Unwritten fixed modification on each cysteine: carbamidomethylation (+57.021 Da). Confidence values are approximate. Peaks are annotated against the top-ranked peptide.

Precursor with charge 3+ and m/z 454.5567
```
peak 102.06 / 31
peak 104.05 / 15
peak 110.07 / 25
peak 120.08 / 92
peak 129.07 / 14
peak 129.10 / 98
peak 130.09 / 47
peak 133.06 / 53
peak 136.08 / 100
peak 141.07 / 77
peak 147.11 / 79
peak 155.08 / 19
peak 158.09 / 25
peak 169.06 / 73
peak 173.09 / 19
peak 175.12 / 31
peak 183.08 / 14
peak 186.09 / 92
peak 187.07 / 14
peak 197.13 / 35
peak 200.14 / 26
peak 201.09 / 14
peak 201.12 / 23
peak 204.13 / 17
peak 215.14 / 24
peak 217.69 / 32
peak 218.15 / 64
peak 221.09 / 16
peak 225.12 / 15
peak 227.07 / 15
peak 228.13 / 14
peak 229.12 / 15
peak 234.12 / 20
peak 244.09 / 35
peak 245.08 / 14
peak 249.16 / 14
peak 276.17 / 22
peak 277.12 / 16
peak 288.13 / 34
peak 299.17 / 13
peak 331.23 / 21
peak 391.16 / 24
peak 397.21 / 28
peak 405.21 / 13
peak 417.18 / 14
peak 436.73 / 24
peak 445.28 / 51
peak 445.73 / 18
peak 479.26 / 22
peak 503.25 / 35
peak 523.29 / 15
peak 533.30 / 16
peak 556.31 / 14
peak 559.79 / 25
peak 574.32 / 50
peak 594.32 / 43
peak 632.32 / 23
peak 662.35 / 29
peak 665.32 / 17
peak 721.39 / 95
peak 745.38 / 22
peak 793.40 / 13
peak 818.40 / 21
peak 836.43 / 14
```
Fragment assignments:
102.06,imm. E
158.09,y1-NH3
175.12,y1
227.07,b2-NH3
244.09,b2
276.17,y2
405.21,y3
436.73,y7-H2O(2+)
445.73,y7(2+)
503.25,y8(2+)
533.30,y4
559.79,y9(2+)
662.35,y5
Peptide matches:
* DQLDEVEKETR: good
Formula: C55H92N16O24
Theoretical neutral mass: 1360.6470 Da
Precursor mass error: +0.9 ppm
Matched intensity: 16%
Cleavages seen: 8 of 10
Protein match: Intersectin-1 (ITSN1, Q15811)
Residues: 584-594
Precursor neutral mass: 1360.648 Da
Order not shown by the fragments: D1-Q2, E5-V6

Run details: Sample from Homo sapiens. Sample conditions: material: brain tissue; clinical group: control. Digestion of the proteins employed trypsin. Acquired on Q Exactive HF with HCD.